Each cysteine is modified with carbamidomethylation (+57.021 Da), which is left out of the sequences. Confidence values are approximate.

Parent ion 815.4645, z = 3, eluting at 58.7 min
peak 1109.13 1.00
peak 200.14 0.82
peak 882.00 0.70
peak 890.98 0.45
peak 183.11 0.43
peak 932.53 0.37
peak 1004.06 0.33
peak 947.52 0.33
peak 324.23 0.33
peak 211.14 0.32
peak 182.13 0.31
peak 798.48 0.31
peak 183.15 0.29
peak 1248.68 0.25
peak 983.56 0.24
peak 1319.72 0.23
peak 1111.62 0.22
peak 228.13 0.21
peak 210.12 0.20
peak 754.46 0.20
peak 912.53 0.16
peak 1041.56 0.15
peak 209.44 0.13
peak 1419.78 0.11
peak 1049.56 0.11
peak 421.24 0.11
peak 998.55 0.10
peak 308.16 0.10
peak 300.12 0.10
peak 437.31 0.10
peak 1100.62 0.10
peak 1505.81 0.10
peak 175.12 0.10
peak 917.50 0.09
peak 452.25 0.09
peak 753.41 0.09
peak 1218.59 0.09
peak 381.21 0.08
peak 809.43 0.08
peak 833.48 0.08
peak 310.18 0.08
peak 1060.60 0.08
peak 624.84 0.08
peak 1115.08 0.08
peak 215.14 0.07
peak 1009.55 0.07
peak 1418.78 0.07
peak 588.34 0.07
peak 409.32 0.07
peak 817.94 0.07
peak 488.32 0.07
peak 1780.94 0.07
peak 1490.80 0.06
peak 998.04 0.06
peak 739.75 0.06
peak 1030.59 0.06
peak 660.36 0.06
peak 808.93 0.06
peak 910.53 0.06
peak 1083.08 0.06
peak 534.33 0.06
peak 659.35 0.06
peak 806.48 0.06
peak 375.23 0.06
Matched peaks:
- y1, 175.12
- internal PL-CO, 183.15
- a2, 200.14
- b2-H2O, 210.12
- internal PL, 211.14
- b2, 228.13
- b3-NH3, 308.16
- internal PLL, 324.23
- y3, 375.23
- b4-NH3, 421.24
- internal PLLI, 437.31
- y4, 488.32
- b5-NH3, 534.33
- y11++, 624.84
- y12++, 660.36
- y20+++, 739.75
- y14++, 753.41
- y7, 798.48
- y15-NH3++, 808.93
- y15-NH3++ M+1, 809.43
- y16++, 890.98
- y8, 912.53
- y17++, 947.52
- y9, 983.56
- y18++, 1004.06
- y19++, 1060.60
- y20-NH3++, 1100.62
- y20++, 1109.13
- y10, 1111.62
- y11, 1248.68
- y12, 1319.72
- y13, 1418.78
- y13 M+1, 1419.78
- y14, 1505.81
- y16, 1780.94
Assignment: QVPLLIFQSVAHQANPNVLSLR 99%
Formula: C111H182N32O30
Theoretical neutral mass: 2443.3700 Da
Precursor error: +0.7 ppm
Bonds covered: 16 of 21
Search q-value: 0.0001
Source protein: Glucose-6-phosphate 1-dehydrogenase (zwf, P73411)
Protein positions: 374-395
Species: Synechocystis sp.
Order not shown by the fragments: Q1-V2, F7-Q8, P16-V18, S20-L21

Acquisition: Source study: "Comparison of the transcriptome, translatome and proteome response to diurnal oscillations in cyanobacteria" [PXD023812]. Sample origin: Synechocystis sp. PCC 6803 substr. GT-I. The peptides result from digestion with trypsin. Fragmentation by HCD; spectra measured on Q Exactive HF.